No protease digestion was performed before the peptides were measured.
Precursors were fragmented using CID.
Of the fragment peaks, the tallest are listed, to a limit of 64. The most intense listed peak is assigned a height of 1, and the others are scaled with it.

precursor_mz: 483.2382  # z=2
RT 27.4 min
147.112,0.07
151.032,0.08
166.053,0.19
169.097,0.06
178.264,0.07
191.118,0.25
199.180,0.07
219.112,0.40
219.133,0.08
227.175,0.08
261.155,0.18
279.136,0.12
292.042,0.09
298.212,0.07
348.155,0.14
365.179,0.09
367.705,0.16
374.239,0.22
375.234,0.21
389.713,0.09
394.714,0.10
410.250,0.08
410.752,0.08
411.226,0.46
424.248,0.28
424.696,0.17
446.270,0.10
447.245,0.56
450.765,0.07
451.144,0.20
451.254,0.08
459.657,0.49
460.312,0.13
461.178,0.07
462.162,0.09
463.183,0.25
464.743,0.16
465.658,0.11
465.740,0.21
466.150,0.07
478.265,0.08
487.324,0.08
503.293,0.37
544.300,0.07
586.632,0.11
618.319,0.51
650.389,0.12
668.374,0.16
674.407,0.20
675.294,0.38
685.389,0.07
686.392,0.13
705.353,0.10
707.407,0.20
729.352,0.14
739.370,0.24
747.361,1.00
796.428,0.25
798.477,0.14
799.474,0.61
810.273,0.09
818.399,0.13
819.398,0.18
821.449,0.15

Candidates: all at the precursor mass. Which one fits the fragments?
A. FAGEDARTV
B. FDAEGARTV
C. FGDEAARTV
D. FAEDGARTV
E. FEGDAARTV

The answer is D.

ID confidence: 99%
Peak annotations: 219.13 = y2, 375.23 = y3, 446.27 = y4, 503.29 = y5, 618.32 = y6, 747.36 = y7, 818.40 = y8, 219.11 = b2, 348.16 = b3, 463.18 = b4, 424.70 = b8++, 729.35 = y7-H2O, 365.18 = y7-H2O++, 191.12 = a2